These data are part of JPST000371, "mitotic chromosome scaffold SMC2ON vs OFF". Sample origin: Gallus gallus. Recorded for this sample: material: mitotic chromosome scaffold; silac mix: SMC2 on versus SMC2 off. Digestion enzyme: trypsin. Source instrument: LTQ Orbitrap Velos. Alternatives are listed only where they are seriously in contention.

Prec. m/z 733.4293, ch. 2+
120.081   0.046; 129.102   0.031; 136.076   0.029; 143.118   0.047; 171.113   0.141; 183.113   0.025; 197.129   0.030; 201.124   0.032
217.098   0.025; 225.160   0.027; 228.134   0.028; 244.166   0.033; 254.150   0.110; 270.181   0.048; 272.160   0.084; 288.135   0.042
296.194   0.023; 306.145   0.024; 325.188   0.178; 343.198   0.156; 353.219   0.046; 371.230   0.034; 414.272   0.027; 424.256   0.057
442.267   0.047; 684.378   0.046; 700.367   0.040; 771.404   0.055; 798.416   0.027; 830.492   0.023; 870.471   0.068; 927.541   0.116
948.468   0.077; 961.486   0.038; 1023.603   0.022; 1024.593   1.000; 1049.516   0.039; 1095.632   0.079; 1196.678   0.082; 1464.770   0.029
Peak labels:
| m/z | ion |
|---|---|
| 830.492 | y8 |
| 927.541 | y9 +P |
| 1024.593 | y10 +P |
| 1095.632 | y11 +A |
| 1196.678 | y12 +T |
| 171.113 | b2 +VA |
| 270.181 | b3 +V |
| 371.230 | b4 +T |
| 442.267 | b5 +A |
| 353.219 | b4-H2O |
| 424.256 | b5-H2O |
| 143.118 | a2 |
| 414.272 | a5 |
| 183.113 | internal VT-H2O |
| 201.124 | internal VT |
| 254.150 | internal AVT-H2O |
| 272.160 | internal AVT |
| 343.198 | internal AVTA |
| 136.076 | immonium Y |
Peptide: VAVTAPPGYTALAVK[Label:13C(6)15N(2)]
Chance of being right: 90%
Modified residues: a heavy SILAC label on K15
Molecular formula: C62[13C]6H112N14[15N]2O19
Calculated monoisotopic mass: 1464.8432 Da
Precursor error: +0.6 ppm
Intensity explained: 70%
Backbone bonds with an ion: 6 of 14
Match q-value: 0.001
Source protein: Ribosomal RNA processing 7 homolog A (RRP7A, A0A8V0YFV6)
Location: 8-22
Taxon: Gallus gallus
Neutral mass: 1464.844 Da
Order not fixed by the main ion series: V1-A2, G8-K15